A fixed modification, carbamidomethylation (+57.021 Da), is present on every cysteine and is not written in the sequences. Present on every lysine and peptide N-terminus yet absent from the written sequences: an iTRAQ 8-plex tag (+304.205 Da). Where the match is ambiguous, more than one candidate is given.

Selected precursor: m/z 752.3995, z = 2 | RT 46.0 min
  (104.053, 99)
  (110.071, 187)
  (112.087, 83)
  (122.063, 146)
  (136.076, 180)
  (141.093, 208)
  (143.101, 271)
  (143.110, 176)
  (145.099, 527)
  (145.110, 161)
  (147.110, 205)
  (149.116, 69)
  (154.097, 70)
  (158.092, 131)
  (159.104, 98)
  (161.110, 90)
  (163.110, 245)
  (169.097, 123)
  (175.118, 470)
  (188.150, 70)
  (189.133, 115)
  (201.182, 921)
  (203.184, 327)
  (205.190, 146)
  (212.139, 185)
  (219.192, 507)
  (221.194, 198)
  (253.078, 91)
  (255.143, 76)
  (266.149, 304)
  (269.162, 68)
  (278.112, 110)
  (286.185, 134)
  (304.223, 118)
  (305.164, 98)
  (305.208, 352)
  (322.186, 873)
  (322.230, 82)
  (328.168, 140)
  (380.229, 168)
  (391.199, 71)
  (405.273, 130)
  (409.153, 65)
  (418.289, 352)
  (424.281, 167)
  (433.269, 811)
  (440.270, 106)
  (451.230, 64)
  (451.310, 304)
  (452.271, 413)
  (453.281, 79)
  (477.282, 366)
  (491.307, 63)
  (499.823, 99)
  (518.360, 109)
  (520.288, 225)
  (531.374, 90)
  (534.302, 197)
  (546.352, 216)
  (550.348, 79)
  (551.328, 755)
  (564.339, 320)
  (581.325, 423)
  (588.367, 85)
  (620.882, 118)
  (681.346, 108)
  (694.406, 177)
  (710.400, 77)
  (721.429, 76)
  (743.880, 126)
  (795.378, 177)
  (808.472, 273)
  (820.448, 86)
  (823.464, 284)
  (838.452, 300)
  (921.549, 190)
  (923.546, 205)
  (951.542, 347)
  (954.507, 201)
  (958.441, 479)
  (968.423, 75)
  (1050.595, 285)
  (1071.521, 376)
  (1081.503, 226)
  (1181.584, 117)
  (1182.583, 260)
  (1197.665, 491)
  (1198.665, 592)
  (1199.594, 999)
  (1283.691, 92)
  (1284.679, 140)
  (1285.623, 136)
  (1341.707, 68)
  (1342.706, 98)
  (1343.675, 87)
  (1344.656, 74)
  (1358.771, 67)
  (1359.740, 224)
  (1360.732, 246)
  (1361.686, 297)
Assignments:
immonium M: 104.05
immonium R-NH3: 112.09
immonium Y: 136.08
y1-NH3: 158.09
y1: 175.12
y2-NH3: 305.16
y2: 322.19
internal-IYN: 391.20
a1: 405.27
internal-YNM: 409.15
b1: 433.27
y3: 451.23
a2: 518.36
b2: 546.35
parent-NH3++: 743.88
y6: 795.38
b4: 823.46
b5: 954.51
y7: 958.44
y8: 1071.52
Proposed sequence: QIYNMVEFR, 0.99
Modifications: only the fixed ones | Monoisotopic mass: 1502.7858 Da | Precursor mass error: -0.9 ppm | Cleavages seen: 8 of 8 | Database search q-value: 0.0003 | Measured neutral mass: 1502.784 Da | Stretches of unproven order: none

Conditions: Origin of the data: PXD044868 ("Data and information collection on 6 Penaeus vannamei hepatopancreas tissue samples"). Sample origin: Penaeus vannamei. The enzyme used for digestion was trypsin. Acquisition instrument: Q Exactive HF.